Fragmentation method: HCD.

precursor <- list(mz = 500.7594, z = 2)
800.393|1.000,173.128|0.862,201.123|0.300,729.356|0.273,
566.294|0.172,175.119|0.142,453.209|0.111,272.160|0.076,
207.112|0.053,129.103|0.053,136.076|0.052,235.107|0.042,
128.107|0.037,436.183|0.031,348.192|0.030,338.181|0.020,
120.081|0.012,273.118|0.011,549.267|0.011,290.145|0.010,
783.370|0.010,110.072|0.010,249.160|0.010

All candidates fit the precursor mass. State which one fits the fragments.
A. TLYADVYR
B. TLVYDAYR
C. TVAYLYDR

Choice C (TVAYLYDR). Ion types: b and y; matched: 2 for A, 2 for B and 8 for C.

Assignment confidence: almost certain, 99%
Identified fragments: 136.076 = imm(Y), 173.128 = a2, 175.119 = y1, 201.123 = b2, 207.112 = internal AY-CO, 235.107 = internal AY, 272.160 = b3, 273.118 = y2-NH3, 290.145 = y2, 348.192 = internal AYL, 436.183 = y3-NH3, 453.209 = y3, 549.267 = y4-NH3, 566.294 = y4, 729.356 = y5, 783.370 = y6-NH3, 800.393 = y6